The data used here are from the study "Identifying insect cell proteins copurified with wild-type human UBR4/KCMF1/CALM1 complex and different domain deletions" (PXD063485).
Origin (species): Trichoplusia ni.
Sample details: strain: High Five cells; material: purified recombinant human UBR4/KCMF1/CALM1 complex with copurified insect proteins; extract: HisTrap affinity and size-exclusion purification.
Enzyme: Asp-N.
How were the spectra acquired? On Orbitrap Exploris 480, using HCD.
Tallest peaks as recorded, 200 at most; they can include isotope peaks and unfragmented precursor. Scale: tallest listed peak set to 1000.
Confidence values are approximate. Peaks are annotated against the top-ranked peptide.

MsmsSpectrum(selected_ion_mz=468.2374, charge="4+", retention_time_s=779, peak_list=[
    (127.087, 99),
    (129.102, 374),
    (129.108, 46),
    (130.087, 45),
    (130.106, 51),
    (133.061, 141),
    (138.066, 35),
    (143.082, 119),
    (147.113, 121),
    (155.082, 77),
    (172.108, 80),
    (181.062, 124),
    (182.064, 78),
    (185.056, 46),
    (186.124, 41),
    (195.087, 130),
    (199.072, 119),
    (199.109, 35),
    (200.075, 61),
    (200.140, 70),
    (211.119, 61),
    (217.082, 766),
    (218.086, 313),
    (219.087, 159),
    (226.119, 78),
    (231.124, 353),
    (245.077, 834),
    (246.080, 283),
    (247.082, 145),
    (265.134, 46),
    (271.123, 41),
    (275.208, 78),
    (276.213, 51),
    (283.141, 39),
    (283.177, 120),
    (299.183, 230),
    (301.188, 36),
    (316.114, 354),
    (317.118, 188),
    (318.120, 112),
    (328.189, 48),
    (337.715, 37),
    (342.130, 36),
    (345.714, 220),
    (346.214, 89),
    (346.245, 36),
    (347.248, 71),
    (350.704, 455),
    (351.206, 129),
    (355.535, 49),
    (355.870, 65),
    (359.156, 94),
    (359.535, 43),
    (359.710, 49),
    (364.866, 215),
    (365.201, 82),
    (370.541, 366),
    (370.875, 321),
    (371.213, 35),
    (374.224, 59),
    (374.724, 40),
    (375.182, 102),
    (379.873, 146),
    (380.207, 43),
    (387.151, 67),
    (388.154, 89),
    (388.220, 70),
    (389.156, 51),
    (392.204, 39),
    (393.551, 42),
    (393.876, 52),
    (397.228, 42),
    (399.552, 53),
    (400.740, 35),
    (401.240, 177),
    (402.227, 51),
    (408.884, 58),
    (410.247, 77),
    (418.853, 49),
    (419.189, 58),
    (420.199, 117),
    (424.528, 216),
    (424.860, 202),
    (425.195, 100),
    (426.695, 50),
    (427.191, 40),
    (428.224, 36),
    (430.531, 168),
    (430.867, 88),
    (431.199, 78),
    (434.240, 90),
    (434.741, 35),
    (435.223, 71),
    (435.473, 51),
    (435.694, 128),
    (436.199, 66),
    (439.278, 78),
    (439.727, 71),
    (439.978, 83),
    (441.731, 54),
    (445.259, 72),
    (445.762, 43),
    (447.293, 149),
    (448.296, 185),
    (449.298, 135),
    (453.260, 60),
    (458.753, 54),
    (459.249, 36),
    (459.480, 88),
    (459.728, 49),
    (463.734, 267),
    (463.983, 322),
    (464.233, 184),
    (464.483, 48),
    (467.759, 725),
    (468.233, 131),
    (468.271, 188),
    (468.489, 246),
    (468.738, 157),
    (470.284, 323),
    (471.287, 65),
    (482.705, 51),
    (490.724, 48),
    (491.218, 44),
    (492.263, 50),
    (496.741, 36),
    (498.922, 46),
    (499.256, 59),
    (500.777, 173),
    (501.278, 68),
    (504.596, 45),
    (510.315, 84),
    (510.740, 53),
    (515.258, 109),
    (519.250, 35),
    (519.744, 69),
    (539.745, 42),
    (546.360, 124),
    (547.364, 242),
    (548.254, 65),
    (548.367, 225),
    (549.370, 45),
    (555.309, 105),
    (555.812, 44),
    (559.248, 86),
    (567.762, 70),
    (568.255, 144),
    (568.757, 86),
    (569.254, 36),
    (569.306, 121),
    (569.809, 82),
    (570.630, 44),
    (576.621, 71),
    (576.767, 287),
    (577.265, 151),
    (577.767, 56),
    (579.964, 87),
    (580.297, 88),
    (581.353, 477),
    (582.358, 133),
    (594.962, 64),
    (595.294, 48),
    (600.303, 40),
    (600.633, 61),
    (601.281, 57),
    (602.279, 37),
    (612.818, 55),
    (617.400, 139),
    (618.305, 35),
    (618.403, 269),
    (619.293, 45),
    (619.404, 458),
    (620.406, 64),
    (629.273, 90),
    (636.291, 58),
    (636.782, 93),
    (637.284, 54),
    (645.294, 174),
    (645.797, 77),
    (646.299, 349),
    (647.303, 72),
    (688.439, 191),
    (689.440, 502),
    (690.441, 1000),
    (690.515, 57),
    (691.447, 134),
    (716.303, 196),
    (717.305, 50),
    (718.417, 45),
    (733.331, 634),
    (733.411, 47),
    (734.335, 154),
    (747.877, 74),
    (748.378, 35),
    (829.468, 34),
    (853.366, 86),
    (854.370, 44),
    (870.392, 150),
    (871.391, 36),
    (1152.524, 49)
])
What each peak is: 245.08 y2-NH3; 733.33 y6; 581.35 b6; 350.70 b7-H2O++; 646.30 y5; 463.98 p-NH3++++; 576.77 y10++; 246.08 y2-NH3 iso1; 463.73 p-H2O++++; 299.18 b3; 716.30 y6-NH3; 464.23 p-NH3++++ iso1; 645.29 y11++; 500.78 b10++; 430.53 y11+++; 734.34 y6 iso1; 577.27 y10++ iso1; 870.39 y7; 379.87 b11+++; 568.26 y10-NH3++; 133.06 y1; 582.36 b6 iso1; 351.21 b7-H2O++ iso1; 435.69 y7++; 569.31 b11++; 283.18 PGK internal; 143.08 b2; 420.20 HGPQ internal; 515.26 y4; 375.18 SMR internal; 359.16 y3; 636.78 y11-NH3++; 629.27 y5-NH3; 430.87 y11+++ iso1; 580.30 b16+++ iso1; 579.96 b16+++; 568.76 y10-NH3++ iso1; 853.37 y7-NH3; 569.81 b11++ iso1; 431.20 y11+++ iso2; 439.28 RPGK internal; 645.80 y11++ iso1; 747.88 b14-NH3++; 647.30 y5 iso1; 576.62 y15+++; 567.76 y10-H2O++; 388.22 b8++; 501.28 b10++ iso1; 436.20 y7++ iso1; 548.25 y9++; 600.63 y16+++ iso1; 453.26 b5; 636.29 y11-H2O++; 408.88 b12+++; 577.77 y10++ iso2; 612.82 b12++; 637.28 y11-NH3++ iso1; 426.70 y7-H2O++; 717.31 y6-NH3 iso1; 492.26 b10-NH3++; 1152.52 y10; 359.71 b7++; 464.48 p-NH3++++ iso2; 490.72 y8-H2O++; 504.60 b14+++; 718.42 b7; 854.37 y7-NH3 iso1; 491.22 y8-NH3++; 380.21 GKHG internal; 539.75 y9-NH3++; 600.30 y16+++; 283.14 GPQ internal; 342.13 y3-NH3; 569.25 y10-NH3++ iso2; 871.39 y7 iso1; 748.38 b14-NH3++ iso1
Leading candidate: AARPGKHGPQHSMRPEN (99%)
Precursor mass error: +1.5 ppm
Share of listed intensity explained: 39%
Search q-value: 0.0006
Source protein: La-related protein 1-like (LOC113508673, A0A7E5X2W4)
Order taken from the database: P4-G5, P9-Q10, P15-E16